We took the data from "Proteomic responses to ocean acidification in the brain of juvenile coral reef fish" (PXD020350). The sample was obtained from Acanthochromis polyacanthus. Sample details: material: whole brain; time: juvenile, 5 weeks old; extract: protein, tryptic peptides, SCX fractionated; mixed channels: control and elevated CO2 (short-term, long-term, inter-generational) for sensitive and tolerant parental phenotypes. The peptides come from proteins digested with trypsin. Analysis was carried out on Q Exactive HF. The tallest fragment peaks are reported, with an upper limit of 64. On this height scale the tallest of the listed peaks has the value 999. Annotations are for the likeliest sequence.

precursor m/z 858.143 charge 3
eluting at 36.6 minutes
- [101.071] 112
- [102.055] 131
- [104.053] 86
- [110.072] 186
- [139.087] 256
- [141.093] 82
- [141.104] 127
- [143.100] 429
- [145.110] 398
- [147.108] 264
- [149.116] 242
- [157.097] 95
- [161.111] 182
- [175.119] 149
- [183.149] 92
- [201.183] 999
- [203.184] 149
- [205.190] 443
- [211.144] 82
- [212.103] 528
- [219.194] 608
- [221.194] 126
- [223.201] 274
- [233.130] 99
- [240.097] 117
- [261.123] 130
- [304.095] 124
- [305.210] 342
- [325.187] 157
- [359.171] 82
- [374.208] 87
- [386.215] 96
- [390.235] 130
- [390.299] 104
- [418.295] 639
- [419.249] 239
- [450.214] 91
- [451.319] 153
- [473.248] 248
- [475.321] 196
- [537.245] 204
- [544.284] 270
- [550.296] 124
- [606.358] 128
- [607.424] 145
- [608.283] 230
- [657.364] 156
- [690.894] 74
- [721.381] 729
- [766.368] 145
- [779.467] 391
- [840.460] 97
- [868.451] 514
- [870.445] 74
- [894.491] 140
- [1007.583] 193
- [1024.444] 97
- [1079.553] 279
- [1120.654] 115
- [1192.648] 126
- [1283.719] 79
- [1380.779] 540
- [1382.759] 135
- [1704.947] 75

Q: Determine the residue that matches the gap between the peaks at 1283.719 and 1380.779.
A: With a residue mass of 97.053, proline (P) matches the gap of 97.060.

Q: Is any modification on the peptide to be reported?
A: Yes, the following: an iTRAQ 8-plex tag on the N-terminus and an iTRAQ 8-plex tag on K17.

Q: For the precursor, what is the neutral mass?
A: Evaluating 3 × (m/z − 1.00728) gives 2571.407 Da.

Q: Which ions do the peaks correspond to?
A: 451.319 [y1+ +K[iTRAQ8plex]], 607.424 [y2+ +R], 779.467 [y4+ +GD], 390.235 [y4++], 894.491 [y5+ +D], 1007.583 [y6+ +I], 1120.654 [y7+ +L], 1283.719 [y8+ +Y], 1380.779 [y9+ +P], 690.894 [y9++], 1704.947 [y12+ +PNL], 418.295 [b1+ +[iTRAQ8plex]-L], 475.321 [b2+ +G], 606.358 [b3+ +M], 721.381 [b4+ +D], 868.451 [b5+ +F], 1079.553 [b7+ +PN], 1192.648 [b8+ +L], 390.299 [a1+], 840.460 [a5+], 304.095 [int. GMD], 325.187 [int. PNL], 359.171 [int. FPN], 374.208 [int. LPY], 104.053 [imm M], 305.210 [whole tag]

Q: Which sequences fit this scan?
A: [iTRAQ8plex]-LGMDFPNLPYLIDGDRK[iTRAQ8plex]
Est. probability: 99%

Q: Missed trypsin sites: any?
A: 1 (after R16).

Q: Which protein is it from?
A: glutathione transferase (A0A3Q1EE70), residues 180 to 196.

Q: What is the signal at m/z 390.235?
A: The signal at m/z 390.235 is annotated y4++: the last 4 residues (GDRK), charge 2+.